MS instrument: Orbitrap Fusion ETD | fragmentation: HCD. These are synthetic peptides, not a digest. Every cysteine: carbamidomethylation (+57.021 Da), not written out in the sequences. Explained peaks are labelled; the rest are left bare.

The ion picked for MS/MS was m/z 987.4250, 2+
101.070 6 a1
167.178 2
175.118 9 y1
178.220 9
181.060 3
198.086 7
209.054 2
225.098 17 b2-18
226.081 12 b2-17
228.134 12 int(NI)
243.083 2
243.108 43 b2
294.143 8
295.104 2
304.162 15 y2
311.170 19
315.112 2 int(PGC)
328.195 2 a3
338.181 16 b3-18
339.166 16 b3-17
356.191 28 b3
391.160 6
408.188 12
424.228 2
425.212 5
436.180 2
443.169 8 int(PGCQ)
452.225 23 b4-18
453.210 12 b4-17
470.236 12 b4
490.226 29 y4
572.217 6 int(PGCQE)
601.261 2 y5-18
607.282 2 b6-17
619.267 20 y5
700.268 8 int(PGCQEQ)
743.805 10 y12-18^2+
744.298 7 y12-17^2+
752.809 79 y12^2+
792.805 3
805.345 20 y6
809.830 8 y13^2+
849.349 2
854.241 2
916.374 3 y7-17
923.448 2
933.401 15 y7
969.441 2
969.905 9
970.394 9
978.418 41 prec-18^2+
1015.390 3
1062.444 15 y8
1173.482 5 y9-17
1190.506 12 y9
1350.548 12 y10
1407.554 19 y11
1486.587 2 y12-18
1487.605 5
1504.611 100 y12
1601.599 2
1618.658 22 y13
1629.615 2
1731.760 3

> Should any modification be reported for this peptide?
Modifications to report: none.

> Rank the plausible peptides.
{"QNINPGCQEQWEGEER": 0.99}

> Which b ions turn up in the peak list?
b2, b3 and b4.

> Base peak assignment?
m/z 1504.611 is due to y12, that is, the last 12 residues (PGCQEQWEGEER), charge 1+.

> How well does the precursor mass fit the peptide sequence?
The m/z should be 987.4240 in theory, so the error is +1.1 ppm.

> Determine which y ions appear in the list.
y1, y2, y4, y5, y6, y7, y8, y9, y10, y11, y12 and y13.